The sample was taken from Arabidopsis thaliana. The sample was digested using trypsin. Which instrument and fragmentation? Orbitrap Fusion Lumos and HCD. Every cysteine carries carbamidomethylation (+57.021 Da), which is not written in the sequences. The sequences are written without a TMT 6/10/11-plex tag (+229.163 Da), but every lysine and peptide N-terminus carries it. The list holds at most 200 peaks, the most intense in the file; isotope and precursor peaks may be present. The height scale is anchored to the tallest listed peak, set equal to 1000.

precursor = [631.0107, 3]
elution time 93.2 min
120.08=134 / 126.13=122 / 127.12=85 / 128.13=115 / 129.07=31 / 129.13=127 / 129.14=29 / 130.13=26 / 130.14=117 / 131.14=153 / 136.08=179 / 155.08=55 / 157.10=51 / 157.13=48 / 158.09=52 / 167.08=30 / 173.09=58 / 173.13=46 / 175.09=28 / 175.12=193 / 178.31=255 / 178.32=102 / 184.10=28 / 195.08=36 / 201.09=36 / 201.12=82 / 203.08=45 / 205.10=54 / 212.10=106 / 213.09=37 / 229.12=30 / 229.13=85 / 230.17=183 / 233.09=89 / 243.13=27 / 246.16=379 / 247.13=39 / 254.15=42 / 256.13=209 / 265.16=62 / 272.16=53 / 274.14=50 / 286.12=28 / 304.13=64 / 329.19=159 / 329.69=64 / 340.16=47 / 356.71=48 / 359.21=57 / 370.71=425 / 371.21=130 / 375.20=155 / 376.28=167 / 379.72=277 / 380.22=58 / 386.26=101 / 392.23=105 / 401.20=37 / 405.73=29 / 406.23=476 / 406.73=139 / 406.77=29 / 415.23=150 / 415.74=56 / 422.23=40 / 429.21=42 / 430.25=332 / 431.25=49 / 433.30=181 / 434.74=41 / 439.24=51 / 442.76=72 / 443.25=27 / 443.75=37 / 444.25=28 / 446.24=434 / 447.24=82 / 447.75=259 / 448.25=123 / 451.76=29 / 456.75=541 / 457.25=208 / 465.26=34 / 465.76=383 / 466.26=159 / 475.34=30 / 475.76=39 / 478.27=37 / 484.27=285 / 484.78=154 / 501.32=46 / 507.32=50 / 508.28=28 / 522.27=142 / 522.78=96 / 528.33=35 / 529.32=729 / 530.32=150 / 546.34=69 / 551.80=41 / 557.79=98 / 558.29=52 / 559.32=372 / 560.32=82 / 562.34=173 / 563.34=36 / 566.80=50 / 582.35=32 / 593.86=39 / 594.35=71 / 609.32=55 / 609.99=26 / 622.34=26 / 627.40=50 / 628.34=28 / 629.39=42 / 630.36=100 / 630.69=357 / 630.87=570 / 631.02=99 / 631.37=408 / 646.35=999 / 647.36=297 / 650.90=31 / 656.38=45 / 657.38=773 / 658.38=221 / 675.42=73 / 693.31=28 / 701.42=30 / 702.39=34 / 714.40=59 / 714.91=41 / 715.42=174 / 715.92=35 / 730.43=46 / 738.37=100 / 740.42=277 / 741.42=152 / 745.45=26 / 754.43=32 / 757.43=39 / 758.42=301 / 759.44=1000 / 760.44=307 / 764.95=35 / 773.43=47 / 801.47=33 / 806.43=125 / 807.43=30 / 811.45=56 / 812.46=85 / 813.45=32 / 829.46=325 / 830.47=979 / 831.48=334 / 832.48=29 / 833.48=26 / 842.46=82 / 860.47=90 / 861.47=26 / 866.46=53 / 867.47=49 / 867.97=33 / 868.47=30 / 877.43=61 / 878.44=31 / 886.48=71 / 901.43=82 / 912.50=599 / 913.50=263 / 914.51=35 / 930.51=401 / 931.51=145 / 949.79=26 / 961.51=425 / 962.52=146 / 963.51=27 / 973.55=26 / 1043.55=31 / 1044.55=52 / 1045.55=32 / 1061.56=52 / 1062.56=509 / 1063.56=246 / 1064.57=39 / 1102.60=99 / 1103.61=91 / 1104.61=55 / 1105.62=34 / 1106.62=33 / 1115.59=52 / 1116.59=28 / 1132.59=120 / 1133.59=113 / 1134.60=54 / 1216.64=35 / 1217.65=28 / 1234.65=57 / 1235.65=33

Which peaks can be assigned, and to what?
  126.13 reporter ion
  127.12 reporter ion
  128.13 reporter ion
  129.13 reporter ion
  129.14 reporter ion
  130.13 reporter ion
  130.14 reporter ion
  131.14 reporter ion
  155.08 internal TA-H2O
  158.09 y1-NH3
  173.09 internal TA
  173.13 internal LS-CO
  175.09 internal MA-CO
  175.12 y1
  201.09 internal AE
  201.12 internal LS
  203.08 internal MA
  205.10 internal TM-CO
  229.13 y2-NH3
  230.17 intact tag
  233.09 internal TM
  246.16 y2
  254.15 internal ALS-H2O
  256.13 internal TAT-H2O
  272.16 internal ALS
  274.14 internal TAT
  286.12 internal ATM-H2O
  304.13 internal ATM
  359.21 b1
  375.20 y3
  401.20 internal SLAE
  429.21 y4-NH3
  430.25 b2
  431.25 b2 M+1
  446.24 y4
  447.24 y4 M+1
  501.32 a3
  529.32 b3
  530.32 b3 M+1
  559.32 y5
  560.32 y5 M+1
  628.34 y6-H2O
  629.39 a4
  646.35 y6
  647.36 y6 M+1
  657.38 b4
  658.38 b4 M+1
  730.43 a5
  740.42 b5-H2O
  741.42 b5-H2O M+1
  758.42 b5
  759.44 y7
  760.44 y7 M+1
  801.47 a6
  811.45 b6-H2O
  812.46 y8-H2O
  813.45 y8-NH3
  829.46 b6
  830.47 y8
  831.48 y8 M+1
  832.48 y8 M+2
  912.50 b7-H2O
  913.50 b7-H2O M+1
  914.51 b7-H2O M+2
  930.51 b7
  931.51 b7 M+1
  961.51 y9
  962.52 y9 M+1
  963.51 y9 M+2
  1043.55 b8-H2O
  1044.55 y10-H2O
  1061.56 b8
  1062.56 y10
  1063.56 y10 M+1
  1064.57 y10 M+2
  1115.59 y11-H2O
  1116.59 y11-H2O M+1
  1132.59 b9
  1133.59 b9 M+1
  1134.60 b9 M+2
  1216.64 y12-H2O
  1217.65 y12-H2O M+1
  1234.65 y12
  1235.65 y12 M+1

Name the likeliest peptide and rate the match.
EAVQTATMALSLAEAR
Match confidence: confident

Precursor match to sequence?
Theoretical m/z 631.0101; mass error +1.0 ppm.

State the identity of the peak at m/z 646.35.
Ion: y6. m/z: 646.35. Corresponds to the last 6 residues (SLAEAR), charge 1+.

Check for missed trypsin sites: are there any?
It has none.

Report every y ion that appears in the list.
y1, y2, y3, y4, y5, y6, y7, y8, y9, y10 and y12.